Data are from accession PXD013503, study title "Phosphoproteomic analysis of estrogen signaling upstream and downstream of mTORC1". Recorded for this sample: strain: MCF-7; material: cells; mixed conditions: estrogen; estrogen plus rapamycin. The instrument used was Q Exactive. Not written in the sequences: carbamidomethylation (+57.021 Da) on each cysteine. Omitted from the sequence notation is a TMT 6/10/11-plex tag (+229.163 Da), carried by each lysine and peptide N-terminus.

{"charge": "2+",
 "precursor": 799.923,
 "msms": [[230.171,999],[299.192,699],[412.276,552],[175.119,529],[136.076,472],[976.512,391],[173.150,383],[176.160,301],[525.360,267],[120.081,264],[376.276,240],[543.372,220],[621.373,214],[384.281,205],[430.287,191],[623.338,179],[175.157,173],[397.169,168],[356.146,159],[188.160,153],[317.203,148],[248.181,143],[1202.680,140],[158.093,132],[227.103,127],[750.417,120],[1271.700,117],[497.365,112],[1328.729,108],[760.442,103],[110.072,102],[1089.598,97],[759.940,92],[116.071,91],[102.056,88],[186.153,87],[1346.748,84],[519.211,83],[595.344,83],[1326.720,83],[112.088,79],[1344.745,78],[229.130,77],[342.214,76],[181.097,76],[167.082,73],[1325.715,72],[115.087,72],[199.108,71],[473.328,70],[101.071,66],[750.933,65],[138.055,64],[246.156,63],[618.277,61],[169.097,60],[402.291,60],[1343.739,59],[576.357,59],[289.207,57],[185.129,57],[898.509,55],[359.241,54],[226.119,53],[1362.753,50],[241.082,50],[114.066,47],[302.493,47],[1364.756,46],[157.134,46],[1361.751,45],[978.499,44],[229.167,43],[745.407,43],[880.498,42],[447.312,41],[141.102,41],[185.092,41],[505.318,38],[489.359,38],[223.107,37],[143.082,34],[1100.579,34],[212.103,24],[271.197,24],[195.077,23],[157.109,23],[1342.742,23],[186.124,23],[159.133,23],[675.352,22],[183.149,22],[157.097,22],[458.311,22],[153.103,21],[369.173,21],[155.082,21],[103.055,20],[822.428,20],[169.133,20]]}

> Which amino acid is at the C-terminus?
Arginine (R)

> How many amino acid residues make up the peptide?
Length: 11 residues.

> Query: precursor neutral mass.
Using (m/z − 1.00728) × 2, the mass is 1597.831 Da.

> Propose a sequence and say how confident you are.
* S(ph)IIPEEYVLAR	99%

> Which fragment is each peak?
102.056 Imm-E
112.088 Imm-R-NH3
136.076 Imm-Y
157.109 y(1)-H2O
158.093 y(1)-NH3
175.119 y(1)
229.130 y(2)-NH3
230.171 cleaved tag
246.156 y(2)
342.214 y(3)-NH3
356.146 int. PEE
359.241 y(3)
369.173 a(1)
397.169 b(1)
412.276 b(2)-H3PO4
458.311 y(4)
519.211 int. PEEY
525.360 b(3)-H3PO4
595.344 a(3)
618.277 int. PEEYV
621.373 y(5)
623.338 b(3)
750.417 y(6)
750.933 parent-H3PO4^2+
880.498 b(6)-H3PO4
976.512 y(8)
1089.598 y(9)
1202.680 y(10)

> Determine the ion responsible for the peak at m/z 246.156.
m/z 246.156 is assigned as y(2), that is, the last 2 residues (AR), charge 1+.

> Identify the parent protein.
ATP-sensitive inward rectifier potassium channel 8 (KCNJ8, Q15842), residues 6 to 16.

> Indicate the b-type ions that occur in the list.
b1 and b3.